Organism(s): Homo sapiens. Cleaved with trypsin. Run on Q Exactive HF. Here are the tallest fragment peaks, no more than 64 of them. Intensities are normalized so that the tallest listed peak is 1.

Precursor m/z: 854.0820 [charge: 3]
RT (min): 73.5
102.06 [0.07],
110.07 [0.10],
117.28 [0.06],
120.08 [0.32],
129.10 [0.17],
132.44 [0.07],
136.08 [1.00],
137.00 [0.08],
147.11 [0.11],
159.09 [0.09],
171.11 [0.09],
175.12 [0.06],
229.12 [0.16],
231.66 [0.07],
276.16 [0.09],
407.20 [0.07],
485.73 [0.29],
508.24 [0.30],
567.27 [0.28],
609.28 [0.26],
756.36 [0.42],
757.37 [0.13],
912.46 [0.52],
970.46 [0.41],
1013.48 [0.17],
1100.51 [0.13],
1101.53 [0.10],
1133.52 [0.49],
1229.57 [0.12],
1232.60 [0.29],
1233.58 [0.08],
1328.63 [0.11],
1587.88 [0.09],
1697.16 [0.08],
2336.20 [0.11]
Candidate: (ac)-IKWGDAGAEYVVESTGVFTTMEK [70%]
Measured neutral mass: 2559.224 Da
Assignments: Y immonium (136.08); b10 (1133.52); y6 (756.36); b9 (970.46); F immonium (120.08); y4 (508.24); b9^2 (485.73); b11 (1232.60); b10^2 (567.27); y5 (609.28); y9 (1013.48); y1-18 (129.10); VE internal (229.12); y10 (1100.51); y11 (1229.57); y1 (147.11); y12 (1328.63); y2 (276.16); W immonium (159.09); y3 (407.20); E immonium (102.06)